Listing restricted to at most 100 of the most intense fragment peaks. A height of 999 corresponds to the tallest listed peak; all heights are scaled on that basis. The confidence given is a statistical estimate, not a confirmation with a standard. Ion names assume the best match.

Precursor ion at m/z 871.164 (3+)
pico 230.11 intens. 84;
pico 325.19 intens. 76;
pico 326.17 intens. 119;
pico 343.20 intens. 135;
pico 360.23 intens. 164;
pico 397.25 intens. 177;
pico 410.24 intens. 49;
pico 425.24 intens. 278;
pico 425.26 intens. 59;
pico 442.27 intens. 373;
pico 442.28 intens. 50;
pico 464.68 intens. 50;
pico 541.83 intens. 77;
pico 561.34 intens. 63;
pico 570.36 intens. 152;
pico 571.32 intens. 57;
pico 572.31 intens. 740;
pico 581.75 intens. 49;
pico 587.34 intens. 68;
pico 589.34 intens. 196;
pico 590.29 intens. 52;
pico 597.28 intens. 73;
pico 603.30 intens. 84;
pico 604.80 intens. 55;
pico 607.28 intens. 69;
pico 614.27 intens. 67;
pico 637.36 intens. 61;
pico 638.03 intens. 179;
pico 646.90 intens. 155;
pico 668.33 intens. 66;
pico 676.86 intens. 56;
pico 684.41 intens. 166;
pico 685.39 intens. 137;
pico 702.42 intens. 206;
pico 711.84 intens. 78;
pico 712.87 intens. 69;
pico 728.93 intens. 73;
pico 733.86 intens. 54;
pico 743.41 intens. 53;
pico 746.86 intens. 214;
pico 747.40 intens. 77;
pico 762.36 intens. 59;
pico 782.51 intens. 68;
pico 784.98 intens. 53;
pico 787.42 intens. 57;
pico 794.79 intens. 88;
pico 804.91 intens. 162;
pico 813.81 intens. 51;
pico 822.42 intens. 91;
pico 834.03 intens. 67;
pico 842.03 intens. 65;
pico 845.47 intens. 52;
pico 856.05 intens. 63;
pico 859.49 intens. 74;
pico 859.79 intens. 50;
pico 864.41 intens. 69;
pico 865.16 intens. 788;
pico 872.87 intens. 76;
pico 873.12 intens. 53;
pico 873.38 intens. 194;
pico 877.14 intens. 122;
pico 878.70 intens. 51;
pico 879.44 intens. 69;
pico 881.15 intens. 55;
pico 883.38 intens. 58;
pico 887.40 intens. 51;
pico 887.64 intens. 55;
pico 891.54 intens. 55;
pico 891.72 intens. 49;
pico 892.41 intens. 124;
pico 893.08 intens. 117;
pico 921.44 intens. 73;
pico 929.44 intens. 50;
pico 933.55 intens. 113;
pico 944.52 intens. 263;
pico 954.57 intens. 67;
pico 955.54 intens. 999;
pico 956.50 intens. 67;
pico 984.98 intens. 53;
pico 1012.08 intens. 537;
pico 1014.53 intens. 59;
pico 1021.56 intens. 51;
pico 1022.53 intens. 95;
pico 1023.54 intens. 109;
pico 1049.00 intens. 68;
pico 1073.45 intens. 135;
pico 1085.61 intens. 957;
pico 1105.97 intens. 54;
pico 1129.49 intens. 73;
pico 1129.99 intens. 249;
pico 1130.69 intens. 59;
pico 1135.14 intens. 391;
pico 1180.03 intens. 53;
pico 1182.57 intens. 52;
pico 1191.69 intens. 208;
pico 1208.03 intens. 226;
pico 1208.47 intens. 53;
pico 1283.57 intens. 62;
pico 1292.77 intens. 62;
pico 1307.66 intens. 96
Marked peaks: {"y5": 570.36, "y7 +IV": 782.51, "y9 +GD": 954.57, "y10^2 +K": 541.83, "y12 +PL": 1292.77, "y12^2": 646.90, "y14^2 +IY": 784.98, "y17^2 +PED": 955.54, "y18^2 +L": 1012.08, "y19^2 +F": 1085.61, "y20^2 +V": 1135.14, "y21^2 +L": 1191.69, "y21^3": 794.79, "b2 +QT": 230.11, "b3 +L": 343.20, "b4 +V": 442.27, "b5 +F": 589.34, "b6 +L": 702.42, "b18^2": 1021.56, "b3-18": 325.19, "b3-17": 326.17, "b4-17": 425.24, "b5-18": 571.32, "b5-17": 572.31, "b6-18": 684.41, "b6-17": 685.39, "a5": 561.34, "precursor-18^3": 865.16, "internal VPVN": 410.24}
Sequence: QTLVFLPEDIYPLKGDIVPVNIK
Chance of being right: 99%
Could also be: none found
Modified residues: none; Chemical formula: C124H199N27O34; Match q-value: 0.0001; Neutral mass: 2610.470 Da; Order taken from the database: Q1-T2, P7-D9, I10-Y11, P12-L13, G15-D16, I17-V18, P19-K23

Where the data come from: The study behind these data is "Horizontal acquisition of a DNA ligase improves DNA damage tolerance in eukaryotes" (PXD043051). The sample analysed here came from Adineta vaga. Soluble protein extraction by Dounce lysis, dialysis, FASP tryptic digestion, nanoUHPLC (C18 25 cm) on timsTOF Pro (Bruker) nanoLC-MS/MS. Experimental condition: material: whole animal soluble protein extract. Proteins were subjected to digestion with trypsin. Note that the instrument was timsTOF Pro.